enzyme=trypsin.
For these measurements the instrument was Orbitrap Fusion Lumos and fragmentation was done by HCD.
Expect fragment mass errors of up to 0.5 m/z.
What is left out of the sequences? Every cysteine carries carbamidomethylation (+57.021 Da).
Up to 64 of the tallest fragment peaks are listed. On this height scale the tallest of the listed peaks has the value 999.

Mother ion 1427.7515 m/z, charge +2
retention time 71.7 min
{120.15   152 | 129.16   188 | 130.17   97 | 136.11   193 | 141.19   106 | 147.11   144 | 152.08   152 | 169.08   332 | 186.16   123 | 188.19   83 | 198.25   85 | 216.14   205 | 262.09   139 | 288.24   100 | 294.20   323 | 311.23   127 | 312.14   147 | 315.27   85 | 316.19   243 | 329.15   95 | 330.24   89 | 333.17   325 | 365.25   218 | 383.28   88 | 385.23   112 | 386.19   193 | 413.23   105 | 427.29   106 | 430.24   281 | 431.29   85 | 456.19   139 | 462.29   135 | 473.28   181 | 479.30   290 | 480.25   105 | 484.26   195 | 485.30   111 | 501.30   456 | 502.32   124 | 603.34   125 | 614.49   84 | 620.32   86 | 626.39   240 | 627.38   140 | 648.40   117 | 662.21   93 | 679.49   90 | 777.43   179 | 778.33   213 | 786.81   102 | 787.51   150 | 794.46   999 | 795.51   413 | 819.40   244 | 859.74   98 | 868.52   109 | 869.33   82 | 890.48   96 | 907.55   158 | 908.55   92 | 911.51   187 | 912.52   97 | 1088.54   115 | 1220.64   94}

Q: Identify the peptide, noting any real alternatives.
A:
1. NTIGVGVNRPGCFAEYLVIPAFNAFK (90%)

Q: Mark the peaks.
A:
120.15  F immonium
129.16  y1-H2O
136.11  Y immonium
147.11  y1
188.19  a2
216.14  b2
294.20  y2
311.23  b3-H2O
312.14  b3-NH3
329.15  b3
365.25  y3
386.19  b4
462.29  y4-NH3
479.30  y4
480.25  y4 isotope
485.30  b5
626.39  y5
679.49  y6-H2O
777.43  y7-NH3
794.46  y7
795.51  y7 isotope
890.48  y8-NH3
907.55  y8
908.55  y8 isotope
911.51  b9
912.52  b9 isotope

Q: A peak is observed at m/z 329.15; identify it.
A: The signal at m/z 329.15 corresponds to b3, namely the first 3 residues (NTI), charge 1+.